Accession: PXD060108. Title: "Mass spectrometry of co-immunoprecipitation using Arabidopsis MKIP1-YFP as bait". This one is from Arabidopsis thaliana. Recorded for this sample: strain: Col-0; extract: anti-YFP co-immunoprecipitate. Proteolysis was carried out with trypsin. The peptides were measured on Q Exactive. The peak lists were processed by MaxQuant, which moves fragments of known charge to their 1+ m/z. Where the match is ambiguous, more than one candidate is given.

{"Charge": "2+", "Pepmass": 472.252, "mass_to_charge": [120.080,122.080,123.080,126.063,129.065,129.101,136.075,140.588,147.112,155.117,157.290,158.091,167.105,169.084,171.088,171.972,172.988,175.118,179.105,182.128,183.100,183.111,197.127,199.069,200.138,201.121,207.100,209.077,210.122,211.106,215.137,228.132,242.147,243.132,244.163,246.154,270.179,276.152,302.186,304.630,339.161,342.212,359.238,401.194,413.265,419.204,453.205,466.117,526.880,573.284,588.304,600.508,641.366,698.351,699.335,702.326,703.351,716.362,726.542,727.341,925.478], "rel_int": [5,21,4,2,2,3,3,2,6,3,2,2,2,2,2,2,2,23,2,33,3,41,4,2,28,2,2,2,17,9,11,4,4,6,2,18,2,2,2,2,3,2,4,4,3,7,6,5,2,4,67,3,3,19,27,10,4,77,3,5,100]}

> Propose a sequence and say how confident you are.
QVQDNLAR (99%)

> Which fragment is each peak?
158.09 -> y1-NH3; 175.12 -> y1; 200.14 -> a2; 210.12 -> b2-H2O; 211.11 -> b2-NH3; 228.13 -> b2; 246.15 -> y2; 339.16 -> b3-NH3; 342.21 -> y3-NH3; 359.24 -> y3; 453.21 -> b4-H2O; 588.30 -> y5; 699.34 -> y6-NH3; 716.36 -> y6

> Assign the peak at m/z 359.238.
That's y3 at m/z 359.238, in other words the last 3 residues (LAR), charge 1+.

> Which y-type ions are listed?
y1, y2, y3, y5 and y6.

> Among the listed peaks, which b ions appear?
b2.